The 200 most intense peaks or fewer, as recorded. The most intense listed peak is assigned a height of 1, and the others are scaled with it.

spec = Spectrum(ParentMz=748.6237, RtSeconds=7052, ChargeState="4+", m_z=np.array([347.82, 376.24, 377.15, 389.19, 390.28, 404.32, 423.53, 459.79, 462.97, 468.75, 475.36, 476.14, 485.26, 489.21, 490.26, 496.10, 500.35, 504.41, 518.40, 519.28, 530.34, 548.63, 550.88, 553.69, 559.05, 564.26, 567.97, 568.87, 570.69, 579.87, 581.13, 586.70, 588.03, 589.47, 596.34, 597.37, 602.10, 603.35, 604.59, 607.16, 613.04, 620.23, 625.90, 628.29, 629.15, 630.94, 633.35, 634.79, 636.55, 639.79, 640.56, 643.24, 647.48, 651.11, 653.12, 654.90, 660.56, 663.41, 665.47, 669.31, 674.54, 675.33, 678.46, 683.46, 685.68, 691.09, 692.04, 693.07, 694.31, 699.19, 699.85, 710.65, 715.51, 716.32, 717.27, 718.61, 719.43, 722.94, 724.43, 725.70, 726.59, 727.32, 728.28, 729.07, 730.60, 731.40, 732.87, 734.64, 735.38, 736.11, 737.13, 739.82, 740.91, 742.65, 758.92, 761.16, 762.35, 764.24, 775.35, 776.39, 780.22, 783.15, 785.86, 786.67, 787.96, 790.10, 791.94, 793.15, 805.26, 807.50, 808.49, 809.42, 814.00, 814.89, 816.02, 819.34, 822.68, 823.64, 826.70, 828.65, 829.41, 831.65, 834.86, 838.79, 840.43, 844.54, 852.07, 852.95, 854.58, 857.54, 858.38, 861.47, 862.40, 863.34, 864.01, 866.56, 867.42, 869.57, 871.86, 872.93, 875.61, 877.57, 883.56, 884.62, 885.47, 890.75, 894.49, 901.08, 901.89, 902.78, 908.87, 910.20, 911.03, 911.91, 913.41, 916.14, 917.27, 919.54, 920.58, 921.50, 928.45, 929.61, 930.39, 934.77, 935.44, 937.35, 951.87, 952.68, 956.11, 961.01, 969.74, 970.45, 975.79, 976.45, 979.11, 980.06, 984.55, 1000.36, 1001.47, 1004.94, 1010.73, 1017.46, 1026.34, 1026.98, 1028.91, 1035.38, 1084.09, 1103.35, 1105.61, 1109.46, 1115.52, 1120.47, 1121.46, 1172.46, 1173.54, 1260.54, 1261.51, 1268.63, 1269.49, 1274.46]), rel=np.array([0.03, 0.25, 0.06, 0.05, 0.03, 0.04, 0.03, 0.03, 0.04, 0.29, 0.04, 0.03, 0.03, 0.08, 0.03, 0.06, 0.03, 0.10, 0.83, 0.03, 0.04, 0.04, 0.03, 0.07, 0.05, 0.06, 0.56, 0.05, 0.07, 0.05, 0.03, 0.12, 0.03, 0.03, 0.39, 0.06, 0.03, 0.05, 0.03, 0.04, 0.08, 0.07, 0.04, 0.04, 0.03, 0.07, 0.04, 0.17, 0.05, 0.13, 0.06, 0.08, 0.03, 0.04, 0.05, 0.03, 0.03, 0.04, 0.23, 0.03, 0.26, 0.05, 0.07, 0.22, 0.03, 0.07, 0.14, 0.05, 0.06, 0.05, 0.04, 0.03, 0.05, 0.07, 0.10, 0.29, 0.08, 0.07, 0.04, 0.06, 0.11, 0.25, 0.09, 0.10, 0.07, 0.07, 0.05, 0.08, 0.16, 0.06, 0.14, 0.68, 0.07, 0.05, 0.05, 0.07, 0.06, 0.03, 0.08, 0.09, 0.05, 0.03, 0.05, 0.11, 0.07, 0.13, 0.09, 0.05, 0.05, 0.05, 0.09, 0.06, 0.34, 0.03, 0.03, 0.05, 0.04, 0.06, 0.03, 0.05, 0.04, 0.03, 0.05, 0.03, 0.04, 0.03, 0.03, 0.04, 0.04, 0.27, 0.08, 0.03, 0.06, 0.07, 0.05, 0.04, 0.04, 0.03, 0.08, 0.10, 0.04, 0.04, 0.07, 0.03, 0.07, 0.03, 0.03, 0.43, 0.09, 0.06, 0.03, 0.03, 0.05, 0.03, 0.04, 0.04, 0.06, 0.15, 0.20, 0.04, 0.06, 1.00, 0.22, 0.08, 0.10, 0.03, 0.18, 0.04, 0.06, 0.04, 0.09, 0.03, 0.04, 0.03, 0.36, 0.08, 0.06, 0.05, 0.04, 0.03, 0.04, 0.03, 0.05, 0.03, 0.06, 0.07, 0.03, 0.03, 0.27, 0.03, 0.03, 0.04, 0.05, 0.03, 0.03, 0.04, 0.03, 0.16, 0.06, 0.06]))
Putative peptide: DGRDHIIEVVGSSMPLIGDHQDEDK(tmt)
Match confidence: 0.99
Chemical formula: C123[13C]4H204N35[15N]O45S | Monoisotopic mass: 2990.4607 Da | Error: +1.7 ppm | Share of listed intensity explained: 40% | Backbone bonds with an ion: 11 of 24 | From protein: Synapsin-1 (SYN1, P17600) | Location: 379-403
Identified fragments:
  376.24 y1
  377.15 y1 iso1
  468.75 b8 2+
  518.40 b9 2+
  567.97 b10 2+
  596.34 b11 2+
  639.79 b12 2+
  674.54 b13-H2O 2+
  683.46 b13 2+
  694.31 b6
  717.27 y4-H2O
  735.38 y4
  739.82 b14-H2O 2+
  807.50 b7
  814.00 y12 2+
  857.54 y13 2+
  872.93 b24 3+
  901.08 y14 2+
  920.58 y15-H2O 2+
  929.61 y15 2+
  979.11 y16 2+
  1115.52 y7
  1268.63 y9-NH3
  1269.49 y9-NH3 iso1

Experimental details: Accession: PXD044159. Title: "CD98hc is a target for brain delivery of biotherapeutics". In terms of species, the sample is from Homo sapiens. The proteins had been digested by trypsin. The mass spectrometer used was Orbitrap Fusion, with CID as the fragmentation method. The fragment scans are low resolution (about ±0.5 m/z).